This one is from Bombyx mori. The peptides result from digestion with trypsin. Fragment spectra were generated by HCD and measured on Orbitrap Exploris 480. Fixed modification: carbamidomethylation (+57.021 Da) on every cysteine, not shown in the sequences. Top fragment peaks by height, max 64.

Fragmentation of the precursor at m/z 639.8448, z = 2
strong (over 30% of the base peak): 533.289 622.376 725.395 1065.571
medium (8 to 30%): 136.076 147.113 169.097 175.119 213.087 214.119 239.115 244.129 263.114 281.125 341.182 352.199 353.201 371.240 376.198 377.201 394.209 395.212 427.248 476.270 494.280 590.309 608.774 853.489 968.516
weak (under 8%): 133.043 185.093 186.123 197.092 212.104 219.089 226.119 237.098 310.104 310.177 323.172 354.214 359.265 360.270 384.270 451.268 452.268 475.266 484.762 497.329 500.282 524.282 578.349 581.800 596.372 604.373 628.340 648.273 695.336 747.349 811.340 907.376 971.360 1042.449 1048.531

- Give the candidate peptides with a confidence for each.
  1. VNPDKPQEPVR - confident, 99%

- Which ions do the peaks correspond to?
  y1 175.119
internal PD-CO 185.093
a2 186.123
b2-NH3 197.092
internal NP 212.104
internal PD 213.087
b2 214.119
internal PQ 226.119
internal DK 244.129
internal PDK 341.182
y3-NH3 354.214
y3 371.240
y7++ 427.248
y8++ 484.762
y4 500.282
y9-H2O++ 524.282
y9++ 533.289
y10-NH3++ 581.800
y10++ 590.309
y5 628.340
internal PDKPQE 695.336
y6 725.395
y7 853.489
y8 968.516
y9 1065.571

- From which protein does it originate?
  Methenyltetrahydrofolate synthase domain-containing protein (A0A8R2AK25), residues 84 to 94.

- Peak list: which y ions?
  y1, y3, y4, y5, y6, y7, y8, y9 and y10.

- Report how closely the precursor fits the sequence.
  Computed m/z 639.8437, giving +1.8 ppm error.